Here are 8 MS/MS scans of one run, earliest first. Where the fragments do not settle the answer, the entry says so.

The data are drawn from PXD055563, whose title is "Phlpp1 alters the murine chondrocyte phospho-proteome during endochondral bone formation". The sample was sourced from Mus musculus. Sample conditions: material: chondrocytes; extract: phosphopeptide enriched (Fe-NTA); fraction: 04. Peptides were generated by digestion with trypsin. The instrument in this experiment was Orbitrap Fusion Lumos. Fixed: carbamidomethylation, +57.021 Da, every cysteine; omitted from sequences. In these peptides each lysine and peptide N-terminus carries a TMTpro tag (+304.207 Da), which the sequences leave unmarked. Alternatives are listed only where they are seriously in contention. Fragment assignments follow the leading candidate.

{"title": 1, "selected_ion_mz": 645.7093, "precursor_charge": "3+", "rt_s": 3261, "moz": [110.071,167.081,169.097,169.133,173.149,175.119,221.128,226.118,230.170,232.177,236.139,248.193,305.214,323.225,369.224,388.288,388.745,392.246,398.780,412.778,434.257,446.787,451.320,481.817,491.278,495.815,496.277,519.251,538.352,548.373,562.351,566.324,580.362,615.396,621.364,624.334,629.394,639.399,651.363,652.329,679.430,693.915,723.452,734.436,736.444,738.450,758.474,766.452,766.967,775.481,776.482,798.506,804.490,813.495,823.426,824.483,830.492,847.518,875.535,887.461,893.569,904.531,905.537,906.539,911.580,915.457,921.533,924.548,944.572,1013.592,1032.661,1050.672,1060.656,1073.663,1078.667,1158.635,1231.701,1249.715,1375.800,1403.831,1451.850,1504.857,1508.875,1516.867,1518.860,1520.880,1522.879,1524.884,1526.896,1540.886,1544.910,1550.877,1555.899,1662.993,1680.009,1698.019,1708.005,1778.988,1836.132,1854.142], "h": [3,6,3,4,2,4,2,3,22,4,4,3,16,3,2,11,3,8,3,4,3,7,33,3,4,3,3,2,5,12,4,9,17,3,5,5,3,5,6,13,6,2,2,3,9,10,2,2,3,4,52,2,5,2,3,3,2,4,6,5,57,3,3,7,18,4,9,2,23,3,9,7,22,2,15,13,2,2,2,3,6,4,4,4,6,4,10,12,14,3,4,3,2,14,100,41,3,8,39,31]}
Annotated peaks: b3-H3PO4 at 893.569; y4 at 776.482; y1 at 451.320; y6 at 944.572; y2 at 580.362; tag ion at 305.214; b1 at 392.246; y3 at 679.430; b2++ at 412.778; y5 at 847.518; y2-H2O at 562.351; y4++ at 388.745; b7-H3PO4++ at 629.394; y7-H3PO4 at 1013.592; b3++ at 496.277; b4-H3PO4++ at 495.815; b8-H3PO4++ at 693.915; y4-H2O at 758.474; y8-H3PO4++ at 723.452; y5-NH3 at 830.492
Candidate peptides: {"SKS[Phospho]PAPVEK": "99%"}
Chemical formula: C65[13C]21H147N14[15N]6O26P
Calculated monoisotopic mass: 1934.1060 Da
Share of listed intensity explained: 27%
Observed mass: 1934.106 Da

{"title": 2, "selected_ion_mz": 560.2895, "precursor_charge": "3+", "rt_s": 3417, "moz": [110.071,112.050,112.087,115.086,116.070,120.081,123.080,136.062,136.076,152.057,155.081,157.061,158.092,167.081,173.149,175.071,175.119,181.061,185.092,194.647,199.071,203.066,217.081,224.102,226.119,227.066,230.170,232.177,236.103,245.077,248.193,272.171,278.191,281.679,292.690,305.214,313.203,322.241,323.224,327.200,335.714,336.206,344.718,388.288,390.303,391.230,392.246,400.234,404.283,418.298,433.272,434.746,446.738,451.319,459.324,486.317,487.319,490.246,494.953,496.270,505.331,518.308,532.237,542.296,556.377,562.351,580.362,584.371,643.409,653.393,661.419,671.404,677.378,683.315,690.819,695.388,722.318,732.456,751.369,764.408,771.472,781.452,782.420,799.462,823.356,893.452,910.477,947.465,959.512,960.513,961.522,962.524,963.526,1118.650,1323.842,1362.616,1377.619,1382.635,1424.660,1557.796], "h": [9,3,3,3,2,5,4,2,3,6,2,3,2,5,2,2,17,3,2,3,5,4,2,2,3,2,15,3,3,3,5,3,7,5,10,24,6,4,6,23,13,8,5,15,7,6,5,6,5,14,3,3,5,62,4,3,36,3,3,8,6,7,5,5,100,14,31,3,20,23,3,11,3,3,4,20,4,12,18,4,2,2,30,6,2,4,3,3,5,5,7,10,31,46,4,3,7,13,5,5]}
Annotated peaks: y1 at 451.319; b2-H3PO4 at 487.319; y2 at 580.362; y4 at 782.420; tag ion at 305.214; y3 at 695.388; b4-H2O at 751.369; y2-H2O at 562.351; b1 at 418.298; b4-H3PO4 at 671.404; a1 at 390.303; b5-H3PO4 at 799.462; y2-H2O++ at 281.679; y5-H2O++ at 446.738; y4-H2O at 764.408; y5-NH3 at 893.452; b3-H3PO4 at 584.371; y3-H2O at 677.378; y5 at 910.477
Candidate peptides: {"IS[Phospho]PSQSDEK": "98%"}
Chemical formula: C56[13C]14H118N13[15N]4O27P
Calculated monoisotopic mass: 1677.8472 Da
Share of listed intensity explained: 33%
Observed mass: 1677.847 Da

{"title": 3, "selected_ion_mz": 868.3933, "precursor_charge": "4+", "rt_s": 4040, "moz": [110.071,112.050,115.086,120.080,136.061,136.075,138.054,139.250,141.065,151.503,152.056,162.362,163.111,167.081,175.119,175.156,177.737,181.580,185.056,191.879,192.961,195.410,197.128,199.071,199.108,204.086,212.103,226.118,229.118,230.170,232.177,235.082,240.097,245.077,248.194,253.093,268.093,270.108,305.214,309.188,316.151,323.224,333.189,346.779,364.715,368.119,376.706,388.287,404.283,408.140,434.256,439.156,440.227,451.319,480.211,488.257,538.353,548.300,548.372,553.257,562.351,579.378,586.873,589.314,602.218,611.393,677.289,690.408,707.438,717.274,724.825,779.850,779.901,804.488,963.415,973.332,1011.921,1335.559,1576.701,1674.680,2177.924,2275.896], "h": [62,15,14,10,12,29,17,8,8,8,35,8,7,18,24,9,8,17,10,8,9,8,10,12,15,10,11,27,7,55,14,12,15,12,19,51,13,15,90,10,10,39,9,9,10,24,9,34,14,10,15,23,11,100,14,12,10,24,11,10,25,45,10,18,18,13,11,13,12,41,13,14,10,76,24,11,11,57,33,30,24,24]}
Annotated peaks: y1 at 451.319; tag ion at 305.214; y4 at 804.488; imm H at 110.071; b9-H3PO4 at 1335.559; y2 at 579.378; b9++ at 717.274; b11-H3PO4 at 1576.701; b11 at 1674.680; imm Y at 136.075; y2-NH3 at 562.351; b14-H3PO4++ at 963.415; internal-DHD at 368.119; b16 at 2275.896; b16-H3PO4 at 2177.924; internal-ADHD at 439.156; b5++ at 480.211; y3-NH3 at 690.408; b10-H3PO4++ at 724.825; y3 at 707.438; b7-H3PO4++ at 553.257; b3-H3PO4++ at 309.188; internal-DYE at 408.140
Candidate peptides: {"SRS[Phospho]EDEDDDLQYADHDYEVPQQK": "70%", "S[Phospho]RSEDEDDDLQYADHDYEVPQQK": "30%"}
Observed mass: 3469.544 Da

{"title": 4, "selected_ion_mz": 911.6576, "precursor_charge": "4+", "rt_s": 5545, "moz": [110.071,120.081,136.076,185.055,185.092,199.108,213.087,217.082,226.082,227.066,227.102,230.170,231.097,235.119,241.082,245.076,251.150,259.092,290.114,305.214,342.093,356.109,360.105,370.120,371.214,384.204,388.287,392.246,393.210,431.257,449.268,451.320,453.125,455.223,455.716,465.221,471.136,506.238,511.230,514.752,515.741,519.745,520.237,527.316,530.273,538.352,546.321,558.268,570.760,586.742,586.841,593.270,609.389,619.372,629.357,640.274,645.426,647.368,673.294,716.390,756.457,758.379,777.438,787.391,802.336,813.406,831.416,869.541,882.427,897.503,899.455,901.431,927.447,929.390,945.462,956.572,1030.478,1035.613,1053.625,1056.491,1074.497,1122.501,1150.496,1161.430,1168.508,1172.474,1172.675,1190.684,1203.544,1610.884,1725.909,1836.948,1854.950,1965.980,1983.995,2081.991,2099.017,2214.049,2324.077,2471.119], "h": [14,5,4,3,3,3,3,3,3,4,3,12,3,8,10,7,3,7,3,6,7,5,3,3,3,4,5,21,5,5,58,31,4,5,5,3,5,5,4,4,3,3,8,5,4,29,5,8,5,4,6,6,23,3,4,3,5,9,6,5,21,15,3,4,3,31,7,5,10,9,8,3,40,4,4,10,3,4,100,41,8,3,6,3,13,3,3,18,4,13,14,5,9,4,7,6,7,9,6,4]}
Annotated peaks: y7 at 1053.625; b2 at 449.268; y1 at 451.320; y2 at 538.352; y3 at 609.389; b1 at 392.246; y4 at 756.457; y8 at 1190.684; imm H at 110.071; y13 at 1725.909; y12 at 1610.884; y6 at 956.572; internal-EE-H2O at 241.082; y14 at 1854.950; b4 at 647.368; y17 at 2214.049; internal-HP at 235.119; b8-H3PO4 at 1074.497; y15 at 1983.995; b6-H3PO4 at 831.416; y16 at 2099.017; internal-ED at 245.076; internal-EE at 259.092; internal-EDD-H2O at 342.093; y8-H2O++ at 586.841; tag ion at 305.214; y16-NH3 at 2081.991; b5-H3PO4 at 716.390; y5 at 869.541; b3 at 546.321; imm F at 120.081; b2-H2O at 431.257; y14-H2O at 1836.948; y7++ at 527.316; imm Y at 136.076; b7-H3PO4 at 945.462; y7-H2O at 1035.613; b4-H2O at 629.357; b9-H3PO4 at 1203.544; y15-H2O at 1965.980; internal-ED-H2O at 227.066; b6 at 929.390; internal-LH at 251.150; internal-EDD at 360.105; y8-H2O at 1172.675; b8 at 1172.474; internal-EE-CO at 231.097; internal-PT at 199.108; internal-ED-CO at 217.082; y11++ at 777.438; a4 at 619.372; internal-PS at 185.092
Candidate peptides: {"SGPTS[Phospho]DNEEEDDEEDGSYLHPSLFASK": "95%"}
Chemical formula: C139[13C]14H230N33[15N]4O63P
Calculated monoisotopic mass: 3642.6020 Da
Share of listed intensity explained: 62%
Observed mass: 3642.601 Da

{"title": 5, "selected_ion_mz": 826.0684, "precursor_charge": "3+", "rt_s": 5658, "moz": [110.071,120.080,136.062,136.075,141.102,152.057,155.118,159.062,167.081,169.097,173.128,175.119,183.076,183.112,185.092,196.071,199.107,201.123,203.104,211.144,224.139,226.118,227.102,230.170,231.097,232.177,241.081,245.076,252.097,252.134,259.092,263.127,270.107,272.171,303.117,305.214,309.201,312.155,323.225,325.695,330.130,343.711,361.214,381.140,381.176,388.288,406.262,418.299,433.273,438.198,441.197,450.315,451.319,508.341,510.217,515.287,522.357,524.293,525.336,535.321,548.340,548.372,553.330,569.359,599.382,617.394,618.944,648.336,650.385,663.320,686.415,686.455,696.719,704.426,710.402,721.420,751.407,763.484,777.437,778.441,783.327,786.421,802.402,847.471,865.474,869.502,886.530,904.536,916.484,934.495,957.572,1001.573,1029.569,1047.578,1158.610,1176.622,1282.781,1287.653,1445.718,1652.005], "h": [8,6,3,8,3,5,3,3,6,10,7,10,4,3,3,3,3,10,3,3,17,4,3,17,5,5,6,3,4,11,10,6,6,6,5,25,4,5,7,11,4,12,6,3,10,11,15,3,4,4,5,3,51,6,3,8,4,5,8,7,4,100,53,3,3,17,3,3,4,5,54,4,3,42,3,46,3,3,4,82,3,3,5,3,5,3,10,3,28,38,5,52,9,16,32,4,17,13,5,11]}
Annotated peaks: y2 at 548.372; b5 at 778.441; b2 at 553.330; y1 at 451.319; b4 at 721.420; y4-H3PO4 at 704.426; b7-H3PO4 at 934.495; tag ion at 305.214; y3-H3PO4 at 617.394; b8-H3PO4 at 1047.578; b1 at 406.262; internal-PA at 169.097; internal-SL at 201.123; internal-EE at 259.092; a2 at 525.336; b2-H2O at 535.321; internal-SL-CO at 173.128; imm F at 120.080; internal-EE-H2O at 241.081; b6 at 865.474; y4 at 802.402; internal-EE-CO at 231.097; internal-EEA at 330.130; y3-H3PO4++ at 309.201; b3 at 650.385; internal-PAG at 226.118; b9-H3PO4 at 1176.622; internal-SL-H2O at 183.112; internal-PA-CO at 141.102; y6-H3PO4 at 904.536
Candidate peptides: {"TFPAGSS[Phospho]LEEASLSS[Phospho]PK": "98%"}
Chemical formula: C90[13C]14H170N20[15N]4O40P2
Calculated monoisotopic mass: 2475.1832 Da
Share of listed intensity explained: 52%
Observed mass: 2475.183 Da

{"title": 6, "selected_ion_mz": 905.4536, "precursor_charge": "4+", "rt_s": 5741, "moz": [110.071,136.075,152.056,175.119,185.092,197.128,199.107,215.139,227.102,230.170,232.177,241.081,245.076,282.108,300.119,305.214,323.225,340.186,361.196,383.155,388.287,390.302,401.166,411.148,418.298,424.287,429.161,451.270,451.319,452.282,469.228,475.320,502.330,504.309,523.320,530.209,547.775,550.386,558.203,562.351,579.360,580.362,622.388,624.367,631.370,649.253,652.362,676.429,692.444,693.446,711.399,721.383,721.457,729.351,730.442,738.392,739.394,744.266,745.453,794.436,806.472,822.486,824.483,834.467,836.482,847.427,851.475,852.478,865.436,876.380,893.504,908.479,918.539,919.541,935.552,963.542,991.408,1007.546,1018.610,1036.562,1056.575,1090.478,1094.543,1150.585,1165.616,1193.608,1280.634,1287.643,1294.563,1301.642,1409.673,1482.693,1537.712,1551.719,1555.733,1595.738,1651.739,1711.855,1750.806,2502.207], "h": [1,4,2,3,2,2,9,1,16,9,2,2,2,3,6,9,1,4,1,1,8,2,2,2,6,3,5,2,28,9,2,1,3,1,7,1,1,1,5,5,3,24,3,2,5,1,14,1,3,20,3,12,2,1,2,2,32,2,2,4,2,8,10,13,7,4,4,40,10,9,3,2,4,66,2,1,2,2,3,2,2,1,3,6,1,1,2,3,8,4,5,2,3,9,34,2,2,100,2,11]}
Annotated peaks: y5 at 919.541; b5 at 852.478; b4 at 739.394; y1 at 451.319; y2 at 580.362; y3 at 693.446; internal-PE at 227.102; b3 at 652.362; b5-H2O at 834.467; b4-H2O at 721.383; a5 at 824.483; internal-PE-CO at 199.107; tag ion at 305.214; b1 at 452.282; y4 at 822.486; b2 at 523.320; internal-PSD at 300.119; y2-H2O at 562.351; internal-PSDEE at 558.203; internal-PSDE at 429.161; b10 at 1409.673; b18-H3PO4++ at 1301.642; internal-PEI at 340.186; imm Y at 136.075; internal-PSD-H2O at 282.108; y6 at 1018.610; a4 at 711.399; a1 at 424.287; b9 at 1280.634; y13-H3PO4++ at 1056.575; internal-PS at 185.092; internal-DE at 245.076; b7 at 1036.562; b12 at 1595.738; a3 at 624.367; internal-PEIE at 469.228; internal-VP at 197.128; y5-H2O++ at 451.270; internal-S[Phospho]KE at 729.351; y11-H3PO4++ at 963.542
Candidate peptides: {"FAESLPSDEEGENYS[Phospho]KEVPEIEK": "99%"}
Chemical formula: C138[13C]21H248N29[15N]6O57P
Calculated monoisotopic mass: 3617.7848 Da
Share of listed intensity explained: 55%
Observed mass: 3617.785 Da

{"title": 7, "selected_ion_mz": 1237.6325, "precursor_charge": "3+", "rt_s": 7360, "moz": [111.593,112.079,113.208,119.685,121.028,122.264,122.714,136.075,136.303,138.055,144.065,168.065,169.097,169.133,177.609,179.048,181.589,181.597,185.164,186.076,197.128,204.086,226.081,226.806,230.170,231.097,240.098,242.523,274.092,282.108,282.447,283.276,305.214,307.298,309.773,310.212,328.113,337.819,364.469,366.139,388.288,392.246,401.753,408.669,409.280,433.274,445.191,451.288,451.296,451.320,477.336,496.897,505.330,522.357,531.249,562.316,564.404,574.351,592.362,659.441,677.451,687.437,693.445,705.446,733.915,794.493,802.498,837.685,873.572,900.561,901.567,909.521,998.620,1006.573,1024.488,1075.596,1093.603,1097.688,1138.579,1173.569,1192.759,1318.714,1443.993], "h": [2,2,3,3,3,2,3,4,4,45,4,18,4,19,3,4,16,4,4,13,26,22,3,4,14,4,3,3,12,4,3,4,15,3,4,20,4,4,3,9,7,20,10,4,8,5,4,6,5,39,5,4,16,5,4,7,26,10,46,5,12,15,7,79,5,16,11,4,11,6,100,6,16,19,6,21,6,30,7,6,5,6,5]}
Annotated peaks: b6 at 901.567; b4 at 705.446; b3 at 592.362; y1 at 451.320; b8 at 1097.688; y2 at 564.404; internal-PV at 197.128; y7-H3PO4 at 1075.596; internal-LPV at 310.212; b1 at 392.246; y6 at 1006.573; internal-PV-CO at 169.133; y4 at 794.493; b7 at 998.620; b2 at 505.330; tag ion at 305.214; b4-H2O at 687.437; a4 at 677.451; b5 at 802.498; a6 at 873.572; b3-H2O at 574.351; internal-VPVL at 409.280; y3 at 693.445; y5 at 909.521; y10-H3PO4 at 1318.714; y7 at 1173.569; b9-H2O at 1192.759; a2 at 477.336; internal-TE at 231.097; imm Y at 136.075; internal-VEDT at 445.191
Candidate peptides: {"SISLPVPVLVEDTSSSSEYGSVS[Phospho]PDTELK": "95%"}
Chemical formula: C147[13C]14H263N32[15N]4O60P
Calculated monoisotopic mass: 3709.8724 Da
Share of listed intensity explained: 65%
Observed mass: 3709.876 Da

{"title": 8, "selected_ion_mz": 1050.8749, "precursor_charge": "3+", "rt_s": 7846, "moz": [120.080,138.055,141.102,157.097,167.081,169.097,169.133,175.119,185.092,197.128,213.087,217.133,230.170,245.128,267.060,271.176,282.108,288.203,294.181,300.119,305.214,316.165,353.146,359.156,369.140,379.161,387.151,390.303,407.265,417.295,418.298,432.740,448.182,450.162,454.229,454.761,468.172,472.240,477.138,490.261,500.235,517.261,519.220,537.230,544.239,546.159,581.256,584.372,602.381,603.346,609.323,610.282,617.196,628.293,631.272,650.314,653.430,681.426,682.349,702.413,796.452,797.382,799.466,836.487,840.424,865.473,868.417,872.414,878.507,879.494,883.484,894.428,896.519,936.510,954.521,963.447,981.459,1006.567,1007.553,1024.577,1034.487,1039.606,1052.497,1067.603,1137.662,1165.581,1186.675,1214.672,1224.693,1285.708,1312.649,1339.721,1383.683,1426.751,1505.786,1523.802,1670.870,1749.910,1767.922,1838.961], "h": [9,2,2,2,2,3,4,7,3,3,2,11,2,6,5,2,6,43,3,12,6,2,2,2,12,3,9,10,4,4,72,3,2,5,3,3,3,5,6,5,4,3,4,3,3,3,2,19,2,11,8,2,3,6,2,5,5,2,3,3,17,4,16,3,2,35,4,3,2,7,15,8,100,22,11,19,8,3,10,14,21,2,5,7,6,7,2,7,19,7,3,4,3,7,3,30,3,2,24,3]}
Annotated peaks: y8 at 896.519; b1 at 418.298; y2 at 288.203; y14 at 1523.802; y16 at 1767.922; b7-H2O at 1034.487; y11 at 1224.693; b6-H2O at 963.447; b3-H3PO4 at 584.372; b5-H3PO4 at 796.452; y7 at 799.466; b6-H3PO4 at 883.484; y9 at 1024.577; internal-PDS at 300.119; b7-H3PO4 at 954.521; internal-PF-CO at 217.133; y5 at 603.346; a1 at 390.303; y9-NH3 at 1007.553; internal-PSDS at 387.151; imm F at 120.080; internal-PPVLSD at 609.323; b5 at 894.428; b6 at 981.459; b8-H3PO4 at 1067.603; b8 at 1165.581; y1 at 175.119; b9-H3PO4 at 1214.672; y13 at 1426.751; b10-H3PO4 at 1285.708; y8-NH3 at 879.494; internal-PF at 245.128; tag ion at 305.214; y10 at 1137.662; internal-PSDSIQ at 628.293; internal-PS[Phospho]PD at 477.138; internal-PDS-H2O at 282.108; y4 at 490.261; b7 at 1052.497; y12 at 1339.721; internal-PPVL at 407.265; internal-PSDSI at 500.235; internal-PV-CO at 169.133; internal-PPV at 294.181; b10 at 1383.683; internal-PV at 197.128; b9 at 1312.649; y14-H2O at 1505.786; y15 at 1670.870; y17 at 1838.961; b3 at 682.349; internal-AP at 169.097; y9-H2O at 1006.567; internal-PS at 185.092; y6 at 702.413; internal-PFPSD at 544.239; internal-PS-CO at 157.097; internal-PS-H2O at 167.081; y2-NH3 at 271.176; b4-H3PO4 at 681.426; internal-PD at 213.087; y8-H2O at 878.507; y16-H2O at 1749.910; internal-AP-CO at 141.102; internal-FAP at 316.165; internal-PFPSDS at 631.272
Candidate peptides: {"LPS[Phospho]PDSALFAPFPSDSIQPPVLSDLR": "99%"}
Chemical formula: C135[13C]7H222N31[15N]2O45P
Calculated monoisotopic mass: 3149.6011 Da
Share of listed intensity explained: 81%
Observed mass: 3149.603 Da